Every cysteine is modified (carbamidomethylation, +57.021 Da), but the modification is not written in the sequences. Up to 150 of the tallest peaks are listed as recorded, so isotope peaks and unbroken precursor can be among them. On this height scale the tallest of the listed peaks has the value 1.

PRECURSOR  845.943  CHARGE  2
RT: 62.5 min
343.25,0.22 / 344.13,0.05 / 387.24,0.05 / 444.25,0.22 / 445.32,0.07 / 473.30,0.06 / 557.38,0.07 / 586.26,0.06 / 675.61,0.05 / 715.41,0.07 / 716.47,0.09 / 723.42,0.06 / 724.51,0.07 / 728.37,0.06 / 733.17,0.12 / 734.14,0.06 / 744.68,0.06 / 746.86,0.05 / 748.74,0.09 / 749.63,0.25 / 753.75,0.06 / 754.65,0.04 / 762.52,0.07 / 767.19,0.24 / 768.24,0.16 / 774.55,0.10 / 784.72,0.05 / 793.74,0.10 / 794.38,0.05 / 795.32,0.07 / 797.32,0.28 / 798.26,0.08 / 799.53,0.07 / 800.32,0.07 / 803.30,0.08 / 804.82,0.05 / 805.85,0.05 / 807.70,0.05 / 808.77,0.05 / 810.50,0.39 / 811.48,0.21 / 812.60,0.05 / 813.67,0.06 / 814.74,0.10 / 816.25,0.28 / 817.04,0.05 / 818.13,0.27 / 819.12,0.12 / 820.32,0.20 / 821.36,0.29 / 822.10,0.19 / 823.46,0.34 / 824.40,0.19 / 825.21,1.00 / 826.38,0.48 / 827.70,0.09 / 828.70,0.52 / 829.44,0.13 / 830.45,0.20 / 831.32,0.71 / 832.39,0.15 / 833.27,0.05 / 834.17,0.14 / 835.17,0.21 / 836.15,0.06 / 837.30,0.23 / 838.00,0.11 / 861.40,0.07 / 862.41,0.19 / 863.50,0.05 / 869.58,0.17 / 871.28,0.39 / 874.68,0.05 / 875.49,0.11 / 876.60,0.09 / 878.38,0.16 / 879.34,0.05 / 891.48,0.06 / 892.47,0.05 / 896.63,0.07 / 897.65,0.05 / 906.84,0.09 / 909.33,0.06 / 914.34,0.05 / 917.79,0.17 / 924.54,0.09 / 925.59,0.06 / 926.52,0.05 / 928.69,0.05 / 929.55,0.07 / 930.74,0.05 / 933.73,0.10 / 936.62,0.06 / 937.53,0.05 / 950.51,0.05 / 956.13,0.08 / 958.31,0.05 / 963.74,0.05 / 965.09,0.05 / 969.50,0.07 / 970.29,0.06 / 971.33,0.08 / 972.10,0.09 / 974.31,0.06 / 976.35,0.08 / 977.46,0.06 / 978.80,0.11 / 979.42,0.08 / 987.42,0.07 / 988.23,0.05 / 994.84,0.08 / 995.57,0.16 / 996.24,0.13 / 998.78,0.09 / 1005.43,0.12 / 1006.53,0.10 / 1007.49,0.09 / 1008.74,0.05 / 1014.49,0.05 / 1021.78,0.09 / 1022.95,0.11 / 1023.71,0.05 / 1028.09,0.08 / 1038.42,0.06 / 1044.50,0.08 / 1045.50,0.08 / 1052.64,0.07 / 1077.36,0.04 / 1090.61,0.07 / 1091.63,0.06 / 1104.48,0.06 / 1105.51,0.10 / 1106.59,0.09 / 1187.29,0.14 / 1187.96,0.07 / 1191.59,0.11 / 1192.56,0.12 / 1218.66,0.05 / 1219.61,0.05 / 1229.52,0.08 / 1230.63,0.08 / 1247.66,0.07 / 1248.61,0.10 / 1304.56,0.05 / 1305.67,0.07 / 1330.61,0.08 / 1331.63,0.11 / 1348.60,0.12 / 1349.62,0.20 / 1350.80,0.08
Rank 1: ILCLFDVDGTLTPAR
Probability correct: 90%
Mods: only the fixed ones
Molecular formula: C75H123N19O23S
Share of listed intensity explained: 11%
Bond coverage: 10 of 14
Precursor neutral mass: 1689.871 Da
Stretches of unproven order: G9-T10, P13-R15
What each peak is:
343.25 → y3
444.25 → y4
830.45 → y8
733.17 → y13++
1348.60 → b12
1191.59 → y11
1044.50 → y10
976.35 → b8
1330.61 → b12-H2O
1247.66 → b11
929.55 → y9
861.40 → b7
445.32 → y4 iso1
557.38 → y5
762.52 → b6
715.41 → y7
977.46 → b8 iso1
387.24 → b3
930.74 → y9 iso1

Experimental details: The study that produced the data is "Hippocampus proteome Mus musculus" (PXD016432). Derived from Mus musculus. enzyme=trypsin. MS/MS on Orbitrap Fusion ETD, fragmentation by CID. Low-resolution MS/MS; allow 0.5 m/z on fragment masses.